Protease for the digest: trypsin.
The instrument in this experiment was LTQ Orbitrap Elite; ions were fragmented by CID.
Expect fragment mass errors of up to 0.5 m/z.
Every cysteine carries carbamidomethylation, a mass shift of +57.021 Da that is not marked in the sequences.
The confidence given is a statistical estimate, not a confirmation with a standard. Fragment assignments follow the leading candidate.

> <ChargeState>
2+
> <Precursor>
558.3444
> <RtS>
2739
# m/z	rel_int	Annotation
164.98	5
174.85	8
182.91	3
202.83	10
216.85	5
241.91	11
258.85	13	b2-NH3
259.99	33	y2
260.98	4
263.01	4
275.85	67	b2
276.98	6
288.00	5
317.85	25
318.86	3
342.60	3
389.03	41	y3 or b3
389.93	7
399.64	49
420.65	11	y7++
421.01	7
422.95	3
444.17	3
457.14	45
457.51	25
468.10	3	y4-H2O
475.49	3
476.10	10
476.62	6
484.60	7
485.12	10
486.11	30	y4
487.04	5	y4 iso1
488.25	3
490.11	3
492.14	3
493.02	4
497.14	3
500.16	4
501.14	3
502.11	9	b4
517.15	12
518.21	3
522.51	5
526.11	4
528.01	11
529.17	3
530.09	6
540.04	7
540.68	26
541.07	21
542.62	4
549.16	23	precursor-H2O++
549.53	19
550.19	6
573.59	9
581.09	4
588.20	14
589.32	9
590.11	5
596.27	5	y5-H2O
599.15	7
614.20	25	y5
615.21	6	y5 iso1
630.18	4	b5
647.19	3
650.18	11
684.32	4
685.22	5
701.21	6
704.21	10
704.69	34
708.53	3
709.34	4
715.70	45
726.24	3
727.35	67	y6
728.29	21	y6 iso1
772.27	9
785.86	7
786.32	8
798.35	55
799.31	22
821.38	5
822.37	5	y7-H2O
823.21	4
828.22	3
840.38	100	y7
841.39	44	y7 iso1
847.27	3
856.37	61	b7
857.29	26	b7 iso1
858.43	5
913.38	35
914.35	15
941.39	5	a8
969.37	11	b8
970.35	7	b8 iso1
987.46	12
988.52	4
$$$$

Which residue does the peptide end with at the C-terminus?
It is lysine (K).

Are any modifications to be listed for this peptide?
No reportable modification.

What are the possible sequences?
FQIIKPELK, 0.99

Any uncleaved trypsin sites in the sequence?
It has none.

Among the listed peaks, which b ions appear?
b2, b4, b5, b7 and b8.